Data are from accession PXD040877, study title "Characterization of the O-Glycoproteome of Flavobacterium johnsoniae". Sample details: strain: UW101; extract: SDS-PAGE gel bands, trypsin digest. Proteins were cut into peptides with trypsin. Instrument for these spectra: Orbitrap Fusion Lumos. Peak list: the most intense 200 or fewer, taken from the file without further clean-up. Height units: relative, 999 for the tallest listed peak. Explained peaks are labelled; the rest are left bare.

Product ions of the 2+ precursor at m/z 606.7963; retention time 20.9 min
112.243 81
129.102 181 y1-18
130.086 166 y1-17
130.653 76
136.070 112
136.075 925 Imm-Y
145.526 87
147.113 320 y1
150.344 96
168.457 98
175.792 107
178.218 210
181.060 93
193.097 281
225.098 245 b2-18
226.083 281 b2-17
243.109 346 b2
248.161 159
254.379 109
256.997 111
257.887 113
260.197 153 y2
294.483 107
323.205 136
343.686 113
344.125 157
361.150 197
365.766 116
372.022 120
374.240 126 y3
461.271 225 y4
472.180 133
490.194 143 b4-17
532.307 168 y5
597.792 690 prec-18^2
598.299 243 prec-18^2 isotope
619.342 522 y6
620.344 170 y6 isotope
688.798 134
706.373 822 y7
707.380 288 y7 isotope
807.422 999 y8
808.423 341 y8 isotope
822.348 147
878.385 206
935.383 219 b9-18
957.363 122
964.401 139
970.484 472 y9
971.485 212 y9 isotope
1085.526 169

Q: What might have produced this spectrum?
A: QNYTSSASNIK - 99%

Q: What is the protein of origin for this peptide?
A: Candidate beta-glycosidase Glycoside hydrolase family 16 (Fjoh_2434, A5FH59), residues 363 to 373.